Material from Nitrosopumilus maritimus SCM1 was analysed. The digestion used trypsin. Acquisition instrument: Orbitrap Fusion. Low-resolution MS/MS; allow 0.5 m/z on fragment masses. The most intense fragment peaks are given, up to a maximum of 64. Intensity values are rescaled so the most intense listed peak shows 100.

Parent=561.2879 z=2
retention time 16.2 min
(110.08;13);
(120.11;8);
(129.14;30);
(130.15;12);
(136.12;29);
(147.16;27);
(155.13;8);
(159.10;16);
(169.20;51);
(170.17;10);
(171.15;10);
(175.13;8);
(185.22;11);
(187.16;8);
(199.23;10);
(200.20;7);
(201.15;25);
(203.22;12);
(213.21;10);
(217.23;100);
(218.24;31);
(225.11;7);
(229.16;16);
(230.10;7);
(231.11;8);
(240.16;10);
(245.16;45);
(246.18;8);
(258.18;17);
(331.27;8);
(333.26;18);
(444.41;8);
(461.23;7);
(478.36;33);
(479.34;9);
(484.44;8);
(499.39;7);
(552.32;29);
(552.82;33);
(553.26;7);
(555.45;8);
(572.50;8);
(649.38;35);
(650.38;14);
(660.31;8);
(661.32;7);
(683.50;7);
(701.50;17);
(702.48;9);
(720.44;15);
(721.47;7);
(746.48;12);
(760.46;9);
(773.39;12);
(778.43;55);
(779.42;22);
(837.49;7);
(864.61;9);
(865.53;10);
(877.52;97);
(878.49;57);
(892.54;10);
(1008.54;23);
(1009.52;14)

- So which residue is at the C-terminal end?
  Lysine, written K.

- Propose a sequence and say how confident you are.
  1. IMVEGNPSFK - confident, 99%

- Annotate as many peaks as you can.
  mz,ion
120.11,imm(F)
129.14,y1-H2O
147.16,y1
217.23,a2
245.16,b2
461.23,y4-NH3
478.36,y4
479.34,y4 isotope
552.32,parent-H2O^2
649.38,y6
650.38,y6 isotope
778.43,y7
779.42,y7 isotope
877.52,y8
878.49,y8 isotope
1008.54,y9
1009.52,y9 isotope